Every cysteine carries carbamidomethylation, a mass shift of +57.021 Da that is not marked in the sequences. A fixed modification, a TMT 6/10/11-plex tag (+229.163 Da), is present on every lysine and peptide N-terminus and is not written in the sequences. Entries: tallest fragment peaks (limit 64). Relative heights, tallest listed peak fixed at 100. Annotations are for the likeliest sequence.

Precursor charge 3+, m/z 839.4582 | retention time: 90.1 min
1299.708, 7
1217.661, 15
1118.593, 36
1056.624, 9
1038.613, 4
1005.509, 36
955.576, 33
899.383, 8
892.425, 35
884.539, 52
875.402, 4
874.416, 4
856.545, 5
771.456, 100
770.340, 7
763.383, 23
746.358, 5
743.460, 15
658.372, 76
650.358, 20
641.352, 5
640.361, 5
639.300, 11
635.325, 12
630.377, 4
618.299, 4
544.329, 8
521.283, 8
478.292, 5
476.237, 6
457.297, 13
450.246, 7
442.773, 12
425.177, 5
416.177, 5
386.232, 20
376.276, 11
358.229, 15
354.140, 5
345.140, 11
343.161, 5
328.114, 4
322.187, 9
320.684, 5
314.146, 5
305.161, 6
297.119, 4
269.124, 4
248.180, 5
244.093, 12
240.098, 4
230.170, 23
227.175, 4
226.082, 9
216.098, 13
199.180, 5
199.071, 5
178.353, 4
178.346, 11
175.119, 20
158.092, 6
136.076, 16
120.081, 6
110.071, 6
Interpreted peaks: F immonium at 120.081, y1-NH3 at 158.092, y1 at 175.119, int(LL-CO) at 199.180, int(TN) at 216.098, int(NE-H2O) at 226.082, int(LL) at 227.175, cleaved tag at 230.170, int(NE) at 244.093, y2-NH3 at 305.161, int(QNA) at 314.146, y2 at 322.187, int(NEV) at 343.161, int(TNE) at 345.140, b1 at 358.229, int(ATNE) at 416.177, y3 at 450.246, b2 at 457.297, y4 at 521.283, b3 at 544.329, y5-NH3 at 618.299, a4 at 630.377, y5 at 635.325, b4-H2O at 640.361, b4 at 658.372, a5 at 743.460, y6-NH3 at 746.358, y6 at 763.383, b5 at 771.456, a6 at 856.545, y7-H2O at 874.416, y7-NH3 at 875.402, b6 at 884.539, y7 at 892.425, b7 at 955.576, y8 at 1005.509, b8-H2O at 1038.613, b8 at 1056.624, y9 at 1118.593, y10 at 1217.661, b10 at 1299.708
Match: QVSNLLATNEVLLEQNAQFR (0.99)
Molecular formula: C107[13C]4H183N30[15N]O35
Precursor mass error: -2.8 ppm
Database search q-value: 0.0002
Neutral mass: 2515.353 Da
Order not fixed by the main ion series: N9-E10

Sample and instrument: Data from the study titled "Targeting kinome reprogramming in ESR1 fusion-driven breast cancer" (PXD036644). Species listed for the study: Homo sapiens and Mus musculus. Conditions of this sample: material: patient-derived xenograft tumor; clinical group: ER-positive breast cancer; fraction: 05. Peptides were generated by digestion with trypsin. Fragmentation: HCD; instrument: LTQ Orbitrap.